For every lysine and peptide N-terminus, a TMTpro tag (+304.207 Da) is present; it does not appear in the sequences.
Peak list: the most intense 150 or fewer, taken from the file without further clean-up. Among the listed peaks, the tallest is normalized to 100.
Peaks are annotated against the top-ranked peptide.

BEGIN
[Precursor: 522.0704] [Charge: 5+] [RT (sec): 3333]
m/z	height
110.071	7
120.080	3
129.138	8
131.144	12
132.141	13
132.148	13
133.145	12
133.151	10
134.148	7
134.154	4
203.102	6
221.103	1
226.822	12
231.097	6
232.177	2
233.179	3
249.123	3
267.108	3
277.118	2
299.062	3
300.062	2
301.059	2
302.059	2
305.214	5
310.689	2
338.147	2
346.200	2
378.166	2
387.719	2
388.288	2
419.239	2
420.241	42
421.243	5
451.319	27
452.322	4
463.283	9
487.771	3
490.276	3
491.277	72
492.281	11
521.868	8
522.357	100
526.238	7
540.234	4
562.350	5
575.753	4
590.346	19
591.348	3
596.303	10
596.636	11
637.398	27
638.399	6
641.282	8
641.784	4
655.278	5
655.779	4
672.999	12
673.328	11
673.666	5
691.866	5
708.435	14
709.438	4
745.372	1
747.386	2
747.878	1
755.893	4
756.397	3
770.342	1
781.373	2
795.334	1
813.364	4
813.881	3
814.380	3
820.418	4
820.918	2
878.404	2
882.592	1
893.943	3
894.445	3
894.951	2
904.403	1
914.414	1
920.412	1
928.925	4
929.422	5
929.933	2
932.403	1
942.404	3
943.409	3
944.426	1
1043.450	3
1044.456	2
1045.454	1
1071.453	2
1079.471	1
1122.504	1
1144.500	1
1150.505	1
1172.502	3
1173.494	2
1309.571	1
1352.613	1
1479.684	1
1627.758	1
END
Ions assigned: 451.319 y1 +K; 637.398 y2 +W; 708.435 y3 +A; 487.771 y5^2 +EH; 691.866 y8^2 +HRD; 755.893 y9^2 +Q; 820.418 y10^2 +E; 893.943 y11^2 +F; 596.303 y11^3; 672.999 y13^3 +TE; 420.241 b1 +D; 491.277 b2 +A; 590.346 b3 +V; 310.689 y2-NH3^2; 747.386 y9-NH3^2; 463.283 a2; 562.350 a3; 203.102 internal TE-CO; 231.097 internal TE; 249.123 internal EF-CO; 267.108 internal EH; 277.118 internal EF; 338.147 internal EHA; 378.166 internal TEF; 110.071 Imm-H; 120.080 Imm-F; 305.214 intact tag; 129.138 reporter ion; 131.144 reporter ion; 132.141 reporter ion; 132.148 reporter ion; 133.145 reporter ion; 133.151 reporter ion; 134.148 reporter ion; 134.154 reporter ion; 421.243 b1 M+1; 452.322 y1 M+1; 492.281 b2 M+1; 591.348 b3 M+1; 596.636 y11^3 M+1; 638.399 y2 M+1; 673.328 y13^3 M+1; 673.666 y13^3 M+2; 709.438 y3 M+1; 756.397 y9^2 M+1; 820.918 y10^2 M+1; 894.445 y11^2 M+1; 894.951 y11^2 M+2
First choice: DAVTEFEQHRDEHAWK
Estimated confidence: firm, 99%
Other possibilities: none
Modifications: only the fixed ones; Backbone bonds with an ion: 11 of 15; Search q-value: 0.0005; Measured neutral mass: 2605.316 Da; Order taken from the database: T4-E5, H9-D11, E12-H13

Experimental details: Proteolysis was carried out with trypsin. The instrument was Orbitrap Fusion Lumos.